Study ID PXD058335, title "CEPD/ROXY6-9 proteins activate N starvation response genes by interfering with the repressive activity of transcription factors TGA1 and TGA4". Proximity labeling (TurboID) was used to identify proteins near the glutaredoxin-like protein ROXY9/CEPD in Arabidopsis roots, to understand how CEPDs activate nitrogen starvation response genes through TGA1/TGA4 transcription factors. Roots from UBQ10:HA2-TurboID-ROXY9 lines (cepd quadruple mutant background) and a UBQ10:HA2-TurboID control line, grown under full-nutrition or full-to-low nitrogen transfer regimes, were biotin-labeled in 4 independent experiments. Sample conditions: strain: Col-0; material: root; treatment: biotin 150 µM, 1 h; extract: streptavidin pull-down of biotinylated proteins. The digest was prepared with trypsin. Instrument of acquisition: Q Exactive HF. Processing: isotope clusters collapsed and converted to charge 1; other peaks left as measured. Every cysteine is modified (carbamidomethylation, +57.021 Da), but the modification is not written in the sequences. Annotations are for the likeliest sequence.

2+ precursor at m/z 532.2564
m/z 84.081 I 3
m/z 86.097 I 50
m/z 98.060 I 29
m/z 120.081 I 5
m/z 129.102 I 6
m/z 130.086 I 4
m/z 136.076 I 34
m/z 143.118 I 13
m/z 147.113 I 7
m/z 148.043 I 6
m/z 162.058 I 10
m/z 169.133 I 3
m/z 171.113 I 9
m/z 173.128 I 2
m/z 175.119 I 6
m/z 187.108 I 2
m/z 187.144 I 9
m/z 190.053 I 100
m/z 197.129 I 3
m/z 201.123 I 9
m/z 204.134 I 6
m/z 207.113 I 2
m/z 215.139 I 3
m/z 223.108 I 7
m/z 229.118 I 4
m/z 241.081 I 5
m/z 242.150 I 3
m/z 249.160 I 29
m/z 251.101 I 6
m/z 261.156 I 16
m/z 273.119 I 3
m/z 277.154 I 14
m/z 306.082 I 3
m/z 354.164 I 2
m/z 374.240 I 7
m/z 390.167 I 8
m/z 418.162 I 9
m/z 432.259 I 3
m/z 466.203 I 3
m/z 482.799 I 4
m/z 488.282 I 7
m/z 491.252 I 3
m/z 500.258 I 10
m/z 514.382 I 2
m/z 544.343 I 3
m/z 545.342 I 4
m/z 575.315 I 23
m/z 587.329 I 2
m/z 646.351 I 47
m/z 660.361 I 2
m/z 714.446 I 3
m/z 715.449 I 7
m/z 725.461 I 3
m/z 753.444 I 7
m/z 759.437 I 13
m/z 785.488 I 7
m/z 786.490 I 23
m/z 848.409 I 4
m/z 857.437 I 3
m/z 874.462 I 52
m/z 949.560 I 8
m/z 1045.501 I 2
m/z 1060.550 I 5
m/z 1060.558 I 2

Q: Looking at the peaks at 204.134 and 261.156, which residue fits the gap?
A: Gap: 57.022 | Match: glycine (G) | Residue mass: 57.021

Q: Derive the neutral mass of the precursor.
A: The value is 1062.498 Da, the product of (m/z − 1.00728) and 2.

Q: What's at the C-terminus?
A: Lysine, K.

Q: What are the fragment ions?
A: 147.113: y1 | 204.134: y2 | 261.156: y3 | 374.240: y4 | 488.282: y5 | 575.315: y6 | 646.351: y7 | 759.437: y8 | 874.462: y9 | 190.053: b1 | 418.162: b3 | 129.102: y1-H2O | 130.086: y1-NH3 | 187.108: y2-NH3 | 857.437: y9-NH3 | 241.081: b2-CH4SO | 354.164: b3-CH4SO | 162.058: a1 | 390.167: a3 | 500.258: p-CH4SO++ | 143.118: int(LG-CO) | 171.113: int(LG) | 201.123: int(DL-CO) | 229.118: int(DL) | 273.119: int(ASN) | 84.081: imm. K-NH3 | 86.097: imm. L/I

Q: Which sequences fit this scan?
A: [Acetyl]-M[Oxidation]DLASNLGGK, 0.99

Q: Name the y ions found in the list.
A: y1, y2, y3, y4, y5, y6, y7, y8 and y9.

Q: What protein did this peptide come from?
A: Cycloartenol-C-24-methyltransferase (SMT1, Q9LM02), residues 1 to 10 (other genes whose proteins hold it: 3).

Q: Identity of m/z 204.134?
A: The identity of the m/z 204.134 peak is y2: the last 2 residues (GK), charge 1+.

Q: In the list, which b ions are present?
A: b1 and b3.